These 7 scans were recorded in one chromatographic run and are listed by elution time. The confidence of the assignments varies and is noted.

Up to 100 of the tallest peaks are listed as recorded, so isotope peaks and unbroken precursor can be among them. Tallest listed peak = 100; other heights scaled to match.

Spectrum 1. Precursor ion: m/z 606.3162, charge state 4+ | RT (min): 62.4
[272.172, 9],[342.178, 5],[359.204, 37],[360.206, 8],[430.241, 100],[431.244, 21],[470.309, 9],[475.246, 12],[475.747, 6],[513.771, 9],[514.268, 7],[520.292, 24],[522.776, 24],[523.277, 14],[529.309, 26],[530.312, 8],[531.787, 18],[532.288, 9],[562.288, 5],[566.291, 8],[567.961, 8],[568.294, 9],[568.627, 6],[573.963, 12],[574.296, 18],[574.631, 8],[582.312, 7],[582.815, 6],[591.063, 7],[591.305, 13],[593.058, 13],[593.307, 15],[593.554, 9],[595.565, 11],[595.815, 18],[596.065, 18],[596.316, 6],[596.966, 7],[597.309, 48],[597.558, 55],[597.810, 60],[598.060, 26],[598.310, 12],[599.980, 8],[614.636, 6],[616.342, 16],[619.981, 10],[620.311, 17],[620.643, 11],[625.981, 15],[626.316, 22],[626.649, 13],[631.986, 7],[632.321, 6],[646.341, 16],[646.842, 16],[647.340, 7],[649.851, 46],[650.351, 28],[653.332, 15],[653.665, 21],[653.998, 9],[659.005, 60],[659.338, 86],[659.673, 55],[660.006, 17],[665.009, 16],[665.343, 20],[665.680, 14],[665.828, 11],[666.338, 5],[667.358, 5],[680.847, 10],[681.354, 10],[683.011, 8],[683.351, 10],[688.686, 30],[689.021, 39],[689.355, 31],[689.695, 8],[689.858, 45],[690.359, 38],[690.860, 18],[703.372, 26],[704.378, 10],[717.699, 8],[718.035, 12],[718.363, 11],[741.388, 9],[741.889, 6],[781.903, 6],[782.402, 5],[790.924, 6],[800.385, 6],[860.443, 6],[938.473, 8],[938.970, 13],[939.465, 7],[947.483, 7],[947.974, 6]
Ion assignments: 272.172 y2, 359.204 y3, 430.241 y4, 529.309 y5, 616.342 y6, 703.372 y7, 947.483 y9, 522.776 y10++, 566.291 y11++, 680.847 y13++, 475.246 b9++, 531.787 b10++, 582.312 b11++, 646.341 b12++, 689.858 b13++, 781.903 b15++, 573.963 b16+++, 631.986 b18+++, 665.009 b19+++, 688.686 b20+++, 717.699 b21+++, 342.178 y3-NH3, 513.771 y10-H2O++, 938.473 b18-H2O++, 938.970 b18-NH3++, 360.206 y3 isotope, 431.244 y4 isotope, 475.747 b9++ isotope, 514.268 y10-H2O++ isotope, 523.277 y10++ isotope, 530.312 y5 isotope, 532.288 b10++ isotope, 574.296 b16+++ isotope, 574.631 b16+++ 2nd isotope, 582.815 b11++ isotope, 632.321 b18+++ isotope, 646.842 b12++ isotope, 647.340 b12++ 2nd isotope, 665.343 b19+++ isotope, 665.680 b19+++ 2nd isotope, 681.354 y13++ isotope, 689.021 b20+++ isotope, 689.355 b20+++ 2nd isotope, 689.695 b20+++ 3rd isotope, 690.359 b13++ isotope, 690.860 b13++ 2nd isotope, 704.378 y7 isotope, 718.035 b21+++ isotope, 718.363 b21+++ 2nd isotope, 782.402 b15++ isotope, 939.465 b18-NH3++ isotope
Peptide matches:
  ARVDHGAEIITQSPSR[Deamidated]SSVASPR, 90%
Explained intensity: 48%; Order not fixed by the main ion series: A1-I9, P22-R23

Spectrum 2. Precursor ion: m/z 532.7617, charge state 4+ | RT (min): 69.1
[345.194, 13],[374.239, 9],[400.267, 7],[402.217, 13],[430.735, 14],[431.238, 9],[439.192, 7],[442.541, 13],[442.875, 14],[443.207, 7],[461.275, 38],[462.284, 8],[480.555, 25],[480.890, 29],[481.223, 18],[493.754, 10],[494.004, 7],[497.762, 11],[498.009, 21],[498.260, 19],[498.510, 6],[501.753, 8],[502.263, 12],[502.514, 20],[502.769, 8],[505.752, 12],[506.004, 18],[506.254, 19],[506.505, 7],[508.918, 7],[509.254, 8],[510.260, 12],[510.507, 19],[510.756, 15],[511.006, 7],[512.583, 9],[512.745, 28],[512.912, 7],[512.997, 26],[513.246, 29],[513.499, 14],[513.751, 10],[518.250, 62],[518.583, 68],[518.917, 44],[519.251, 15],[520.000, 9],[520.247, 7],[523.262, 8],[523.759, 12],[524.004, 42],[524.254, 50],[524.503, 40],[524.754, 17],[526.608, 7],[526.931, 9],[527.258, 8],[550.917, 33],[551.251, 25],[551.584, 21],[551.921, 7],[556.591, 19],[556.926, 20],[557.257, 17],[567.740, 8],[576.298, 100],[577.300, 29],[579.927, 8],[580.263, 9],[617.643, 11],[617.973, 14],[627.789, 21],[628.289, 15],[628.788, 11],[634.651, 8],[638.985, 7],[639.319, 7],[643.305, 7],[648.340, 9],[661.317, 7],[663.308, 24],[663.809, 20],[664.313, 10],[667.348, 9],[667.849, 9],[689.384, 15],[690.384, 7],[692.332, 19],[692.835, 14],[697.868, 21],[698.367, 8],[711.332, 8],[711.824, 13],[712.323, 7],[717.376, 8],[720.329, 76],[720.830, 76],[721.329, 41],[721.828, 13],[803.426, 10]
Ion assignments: 374.239 y3, 461.275 y4, 576.298 y5, 689.384 y6, 345.194 y6++, 803.426 y7, 402.217 y7++, 627.789 b11++, 663.308 b12++, 442.541 b12+++, 720.329 b13++, 480.555 b13+++, 518.250 b14+++, 556.591 b15+++, 661.317 b18+++, 442.875 b12+++ isotope, 443.207 b12+++ 2nd isotope, 480.890 b13+++ isotope, 481.223 b13+++ 2nd isotope, 518.583 b14+++ isotope, 518.917 b14+++ 2nd isotope, 519.251 b14+++ 3rd isotope, 556.926 b15+++ isotope, 557.257 b15+++ 2nd isotope, 577.300 y5 isotope, 628.289 b11++ isotope, 628.788 b11++ 2nd isotope, 663.809 b12++ isotope, 664.313 b12++ 2nd isotope, 690.384 y6 isotope, 720.830 b13++ isotope, 721.329 b13++ 2nd isotope, 721.828 b13++ 3rd isotope
Peptide matches:
  MPPRRDAMPSDANLN[Deamidated]SINK, 90%
Explained intensity: 50%; Order not fixed by the main ion series: M1-D11, I17-N18

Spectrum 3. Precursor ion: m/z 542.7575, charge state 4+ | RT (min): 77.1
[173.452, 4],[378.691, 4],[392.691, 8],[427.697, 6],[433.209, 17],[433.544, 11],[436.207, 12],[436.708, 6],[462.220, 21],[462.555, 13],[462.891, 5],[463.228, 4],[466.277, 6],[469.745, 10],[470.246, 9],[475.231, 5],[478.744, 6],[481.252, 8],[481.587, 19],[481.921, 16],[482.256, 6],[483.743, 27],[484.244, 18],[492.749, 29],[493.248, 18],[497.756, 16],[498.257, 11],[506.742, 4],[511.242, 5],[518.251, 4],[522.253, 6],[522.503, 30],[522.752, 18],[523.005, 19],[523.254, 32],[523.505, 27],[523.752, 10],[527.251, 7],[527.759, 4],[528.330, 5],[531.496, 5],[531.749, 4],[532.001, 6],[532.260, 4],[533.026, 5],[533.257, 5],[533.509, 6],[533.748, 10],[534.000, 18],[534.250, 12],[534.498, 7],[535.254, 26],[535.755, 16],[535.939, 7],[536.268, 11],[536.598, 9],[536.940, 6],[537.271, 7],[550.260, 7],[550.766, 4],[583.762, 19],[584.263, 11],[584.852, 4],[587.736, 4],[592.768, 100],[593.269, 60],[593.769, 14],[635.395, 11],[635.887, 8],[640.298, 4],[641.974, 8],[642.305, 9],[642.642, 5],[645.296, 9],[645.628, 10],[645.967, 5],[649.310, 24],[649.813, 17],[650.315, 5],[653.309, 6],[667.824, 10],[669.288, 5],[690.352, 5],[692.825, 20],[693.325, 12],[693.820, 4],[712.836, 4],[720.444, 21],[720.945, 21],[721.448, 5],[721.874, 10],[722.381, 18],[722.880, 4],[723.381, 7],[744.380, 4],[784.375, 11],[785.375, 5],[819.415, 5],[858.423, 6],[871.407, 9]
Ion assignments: 506.742 y9++, 535.254 y10++, 592.768 y11++, 649.310 y12++, 433.209 y12+++, 692.825 y13++, 462.220 y13+++, 511.242 y14+++, 784.375 b7, 392.691 b7++, 871.407 b8, 436.207 b8++, 492.749 b9++, 550.260 b10++, 583.762 y11-H2O++, 640.298 y12-H2O++, 427.697 b8-NH3++, 483.743 b9-H2O++, 712.836 b14-H2O++, 433.544 y12+++ isotope, 436.708 b8++ isotope, 462.555 y13+++ isotope, 462.891 y13+++ 2nd isotope, 463.228 y13+++ 3rd isotope, 484.244 b9-H2O++ isotope, 493.248 b9++ isotope, 535.755 y10++ isotope, 550.766 b10++ isotope, 584.263 y11-H2O++ isotope, 593.269 y11++ isotope, 593.769 y11++ 2nd isotope, 649.813 y12++ isotope, 650.315 y12++ 2nd isotope, 693.325 y13++ isotope, 693.820 y13++ 2nd isotope, 785.375 b7 isotope
Peptide matches:
  NLHQSGFSLS[Formyl]GSQADDHIAR, 40%

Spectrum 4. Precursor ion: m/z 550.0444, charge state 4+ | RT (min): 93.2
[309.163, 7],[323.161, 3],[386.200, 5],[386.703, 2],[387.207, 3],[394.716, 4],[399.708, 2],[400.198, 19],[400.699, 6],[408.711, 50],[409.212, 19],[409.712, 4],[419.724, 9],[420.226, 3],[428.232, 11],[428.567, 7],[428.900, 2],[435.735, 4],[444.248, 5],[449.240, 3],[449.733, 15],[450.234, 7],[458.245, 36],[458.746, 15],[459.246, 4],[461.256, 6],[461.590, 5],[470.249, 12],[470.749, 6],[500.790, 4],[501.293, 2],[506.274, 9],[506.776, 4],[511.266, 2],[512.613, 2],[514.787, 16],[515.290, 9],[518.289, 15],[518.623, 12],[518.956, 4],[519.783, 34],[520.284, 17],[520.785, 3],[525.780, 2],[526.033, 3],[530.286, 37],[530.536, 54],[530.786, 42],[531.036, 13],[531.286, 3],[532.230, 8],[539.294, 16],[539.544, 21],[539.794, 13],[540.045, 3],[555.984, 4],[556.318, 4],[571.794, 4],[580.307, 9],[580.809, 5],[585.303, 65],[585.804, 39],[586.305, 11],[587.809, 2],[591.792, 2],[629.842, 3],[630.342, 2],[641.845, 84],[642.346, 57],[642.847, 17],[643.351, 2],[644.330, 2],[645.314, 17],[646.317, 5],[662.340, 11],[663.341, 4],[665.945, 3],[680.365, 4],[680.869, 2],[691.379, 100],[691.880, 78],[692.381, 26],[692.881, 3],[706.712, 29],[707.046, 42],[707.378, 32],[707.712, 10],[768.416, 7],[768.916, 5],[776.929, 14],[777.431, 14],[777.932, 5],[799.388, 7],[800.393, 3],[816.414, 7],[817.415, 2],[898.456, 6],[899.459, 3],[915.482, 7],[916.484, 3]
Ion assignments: 419.724 y8++, 470.249 y9++, 519.783 y10++, 585.303 y11++, 641.845 y12++, 428.232 y12+++, 691.379 y13++, 461.256 y13+++, 776.929 y14++, 518.289 y14+++, 555.984 y15+++, 532.230 b5, 645.314 b6, 323.161 b6++, 816.414 b7, 408.711 b7++, 915.482 b8, 458.245 b8++, 514.787 b9++, 580.307 b10++, 629.842 b11++, 680.365 b12++, 511.266 b14+++, 768.416 y14-NH3++, 799.388 b7-NH3, 399.708 b7-H2O++, 400.198 b7-NH3++, 898.456 b8-NH3, 449.240 b8-H2O++, 449.733 b8-NH3++, 506.274 b9-NH3++, 571.794 b10-NH3++, 400.699 b7-NH3++ isotope, 409.212 b7++ isotope, 409.712 b7++ 2nd isotope, 420.226 y8++ isotope, 428.567 y12+++ isotope, 428.900 y12+++ 2nd isotope, 450.234 b8-NH3++ isotope, 458.746 b8++ isotope, 459.246 b8++ 2nd isotope, 461.590 y13+++ isotope, 470.749 y9++ isotope, 506.776 b9-NH3++ isotope, 515.290 b9++ isotope, 518.623 y14+++ isotope, 518.956 y14+++ 2nd isotope, 520.284 y10++ isotope, 520.785 y10++ 2nd isotope, 556.318 y15+++ isotope, 580.809 b10++ isotope, 585.804 y11++ isotope, 586.305 y11++ 2nd isotope, 630.342 b11++ isotope, 642.346 y12++ isotope, 642.847 y12++ 2nd isotope, 643.351 y12++ 3rd isotope, 646.317 b6 isotope, 680.869 b12++ isotope, 691.880 y13++ isotope, 692.381 y13++ 2nd isotope, 692.881 y13++ 3rd isotope, 768.916 y14-NH3++ isotope, 777.431 y14++ isotope, 777.932 y14++ 2nd isotope, 800.393 b7-NH3 isotope, 817.415 b7 isotope, 899.459 b8-NH3 isotope, 916.484 b8 isotope
Peptide matches:
  C[Carbamidomethyl]RSAGIK[Carbamyl]VIMVTGDHPITAK, 90%
Explained intensity: 72%; Order not fixed by the main ion series: C1-G5, G13-D14, H15-K20

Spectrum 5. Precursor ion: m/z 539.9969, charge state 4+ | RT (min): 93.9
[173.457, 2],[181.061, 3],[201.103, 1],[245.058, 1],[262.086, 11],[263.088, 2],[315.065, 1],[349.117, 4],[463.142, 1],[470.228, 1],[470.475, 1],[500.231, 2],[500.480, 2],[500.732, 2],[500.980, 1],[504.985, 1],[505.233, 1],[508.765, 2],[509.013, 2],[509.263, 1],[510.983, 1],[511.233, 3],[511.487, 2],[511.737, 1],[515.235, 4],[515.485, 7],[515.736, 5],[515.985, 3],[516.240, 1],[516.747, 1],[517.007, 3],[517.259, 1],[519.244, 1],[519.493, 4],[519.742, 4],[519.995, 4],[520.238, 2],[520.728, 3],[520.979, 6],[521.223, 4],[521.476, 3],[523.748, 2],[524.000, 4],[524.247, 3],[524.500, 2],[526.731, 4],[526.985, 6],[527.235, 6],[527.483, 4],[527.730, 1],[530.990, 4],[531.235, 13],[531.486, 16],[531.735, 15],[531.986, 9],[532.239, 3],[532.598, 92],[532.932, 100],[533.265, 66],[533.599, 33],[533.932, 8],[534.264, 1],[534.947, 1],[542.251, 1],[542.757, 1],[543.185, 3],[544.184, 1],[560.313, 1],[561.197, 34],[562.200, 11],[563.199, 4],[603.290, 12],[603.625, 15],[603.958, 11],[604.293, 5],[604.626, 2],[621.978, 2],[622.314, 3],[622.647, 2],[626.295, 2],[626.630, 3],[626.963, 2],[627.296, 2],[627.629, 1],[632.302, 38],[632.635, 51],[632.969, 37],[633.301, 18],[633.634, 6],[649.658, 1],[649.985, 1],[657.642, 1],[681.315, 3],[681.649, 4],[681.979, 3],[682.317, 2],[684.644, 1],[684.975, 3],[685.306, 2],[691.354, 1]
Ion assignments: 560.313 y4, 691.354 y5, 542.251 y8++, 532.598 y12+++, 603.290 y14+++, 632.302 y15+++, 681.315 y16+++, 511.233 y16++++, 262.086 b2, 349.117 b3, 561.197 b5, 245.058 b2-NH3, 543.185 b5-H2O, 523.748 prec-CH4SO++++, 263.088 b2 isotope, 511.487 y16++++ isotope, 511.737 y16++++ 2nd isotope, 524.000 prec-CH4SO++++ isotope, 524.247 prec-CH4SO++++ 2nd isotope, 524.500 prec-CH4SO++++ 3rd isotope, 532.932 y12+++ isotope, 533.265 y12+++ 2nd isotope, 533.599 y12+++ 3rd isotope, 542.757 y8++ isotope, 544.184 b5-H2O isotope, 562.200 b5 isotope, 563.199 b5 2nd isotope, 603.625 y14+++ isotope, 603.958 y14+++ 2nd isotope, 604.293 y14+++ 3rd isotope, 632.635 y15+++ isotope, 632.969 y15+++ 2nd isotope, 633.301 y15+++ 3rd isotope, 681.649 y16+++ isotope, 681.979 y16+++ 2nd isotope, 682.317 y16+++ 3rd isotope
Peptide matches:
  NM[Oxidation]SPDLRQDFNMMEQRK selected as M+1, 50%

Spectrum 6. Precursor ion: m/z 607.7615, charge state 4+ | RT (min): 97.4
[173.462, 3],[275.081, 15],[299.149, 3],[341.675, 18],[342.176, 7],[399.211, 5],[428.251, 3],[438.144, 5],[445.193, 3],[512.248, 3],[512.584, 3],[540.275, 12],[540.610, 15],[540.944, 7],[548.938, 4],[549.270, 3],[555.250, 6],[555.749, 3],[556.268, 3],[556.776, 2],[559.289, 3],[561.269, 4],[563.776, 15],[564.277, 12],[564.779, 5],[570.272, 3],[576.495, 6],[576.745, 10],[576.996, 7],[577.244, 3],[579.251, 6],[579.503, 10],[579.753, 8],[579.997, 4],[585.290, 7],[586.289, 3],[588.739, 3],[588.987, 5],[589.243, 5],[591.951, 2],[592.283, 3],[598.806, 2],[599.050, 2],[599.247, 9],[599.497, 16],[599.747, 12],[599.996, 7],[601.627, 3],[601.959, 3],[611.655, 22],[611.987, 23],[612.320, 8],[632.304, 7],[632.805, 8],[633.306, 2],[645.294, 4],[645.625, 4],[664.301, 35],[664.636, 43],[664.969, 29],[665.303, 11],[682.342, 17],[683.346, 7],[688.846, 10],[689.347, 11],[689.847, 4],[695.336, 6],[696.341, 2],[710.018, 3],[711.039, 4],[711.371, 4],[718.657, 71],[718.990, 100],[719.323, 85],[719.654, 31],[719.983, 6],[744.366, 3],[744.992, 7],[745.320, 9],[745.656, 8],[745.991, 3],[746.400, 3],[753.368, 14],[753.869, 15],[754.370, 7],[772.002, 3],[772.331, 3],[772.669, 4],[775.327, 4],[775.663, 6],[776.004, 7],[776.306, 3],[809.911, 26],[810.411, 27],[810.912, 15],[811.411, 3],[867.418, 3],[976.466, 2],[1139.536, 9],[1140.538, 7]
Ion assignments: 555.250 y8++, 548.938 y13+++, 591.951 y14+++, 645.294 y15+++, 664.301 y16+++, 718.657 y17+++, 772.002 y18+++, 579.251 y18++++, 275.081 b2, 438.144 b3, 695.336 y11-NH3++, 549.270 y13+++ isotope, 555.749 y8++ isotope, 579.503 y18++++ isotope, 579.753 y18++++ 2nd isotope, 592.283 y14+++ isotope, 645.625 y15+++ isotope, 664.636 y16+++ isotope, 664.969 y16+++ 2nd isotope, 665.303 y16+++ 3rd isotope, 718.990 y17+++ isotope, 719.323 y17+++ 2nd isotope, 719.654 y17+++ 3rd isotope, 772.331 y18+++ isotope, 772.669 y18+++ 2nd isotope
Peptide matches:
  NC[Carbamidomethyl]YGC[Carbamidomethyl]ETHALLPYDQYMHR, 98%
Explained intensity: 47%; Termini: one end was not made by the enzyme; Order not fixed by the main ion series: T7-L11, P12-R19

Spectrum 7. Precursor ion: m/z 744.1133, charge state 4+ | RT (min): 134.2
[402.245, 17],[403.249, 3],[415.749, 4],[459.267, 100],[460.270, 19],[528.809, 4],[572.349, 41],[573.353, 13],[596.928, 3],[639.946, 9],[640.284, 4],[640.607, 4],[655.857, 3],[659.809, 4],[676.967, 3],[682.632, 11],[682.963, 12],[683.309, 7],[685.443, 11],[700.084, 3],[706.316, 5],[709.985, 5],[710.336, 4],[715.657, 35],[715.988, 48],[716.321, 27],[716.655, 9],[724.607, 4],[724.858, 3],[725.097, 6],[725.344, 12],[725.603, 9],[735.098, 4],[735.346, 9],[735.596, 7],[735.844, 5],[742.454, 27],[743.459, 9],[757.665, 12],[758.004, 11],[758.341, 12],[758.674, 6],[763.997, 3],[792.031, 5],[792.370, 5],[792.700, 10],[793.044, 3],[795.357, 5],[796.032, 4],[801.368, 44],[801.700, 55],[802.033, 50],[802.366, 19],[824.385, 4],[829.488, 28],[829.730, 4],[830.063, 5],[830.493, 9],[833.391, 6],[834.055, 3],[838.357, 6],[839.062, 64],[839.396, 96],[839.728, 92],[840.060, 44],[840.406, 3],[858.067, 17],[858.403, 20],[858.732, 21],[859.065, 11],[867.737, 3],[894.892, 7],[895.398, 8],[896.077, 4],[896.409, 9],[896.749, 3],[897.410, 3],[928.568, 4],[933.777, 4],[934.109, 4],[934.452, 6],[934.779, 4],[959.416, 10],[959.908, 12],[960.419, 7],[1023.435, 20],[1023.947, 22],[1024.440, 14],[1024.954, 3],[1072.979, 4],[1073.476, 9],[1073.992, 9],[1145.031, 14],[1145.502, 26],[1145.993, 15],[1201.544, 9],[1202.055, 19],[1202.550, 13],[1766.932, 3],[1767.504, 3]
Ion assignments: 402.245 y3, 459.267 y4, 572.349 y5, 685.443 y6, 742.454 y7, 829.488 y8, 528.809 y10++, 838.357 b14++, 894.892 b15++, 596.928 b15+++, 959.416 b16++, 639.946 b16+++, 1023.435 b17++, 682.632 b17+++, 1072.979 b18++, 715.657 b18+++, 1201.544 b21++, 801.368 b21+++, 839.062 b22+++, 858.067 b23+++, 896.077 b24+++, 933.777 b25+++, 403.249 y3 isotope, 460.270 y4 isotope, 573.353 y5 isotope, 640.284 b16+++ isotope, 682.963 b17+++ isotope, 715.988 b18+++ isotope, 716.321 b18+++ 2nd isotope, 716.655 b18+++ 3rd isotope, 743.459 y7 isotope, 801.700 b21+++ isotope, 802.033 b21+++ 2nd isotope, 802.366 b21+++ 3rd isotope, 830.493 y8 isotope, 839.396 b22+++ isotope, 839.728 b22+++ 2nd isotope, 840.060 b22+++ 3rd isotope, 858.403 b23+++ isotope, 858.732 b23+++ 2nd isotope, 859.065 b23+++ 3rd isotope, 895.398 b15++ isotope, 896.409 b24+++ isotope, 896.749 b24+++ 2nd isotope, 934.109 b25+++ isotope, 934.452 b25+++ 2nd isotope, 934.779 b25+++ 3rd isotope, 1073.476 b18++ isotope, 1202.055 b21++ isotope, 1202.550 b21++ 2nd isotope
Peptide matches:
  RVTNDARENEMDEN[Deamidated]LEQVSGIIGNLR, 45%
  RVTNDAREN[Deamidated]EMDENLEQVSGIIGNLR, 45%

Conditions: The material is from Mus musculus. Conditions of this sample: run type: fraction series; strain: C57BL/6; material: hippocampus; extract: synaptosome fraction; treatment: DSSO cross-linking; fraction: SCX fraction 19. Proteins were digested with trypsin. MS/MS on LTQ Orbitrap Elite, fragmentation by CID.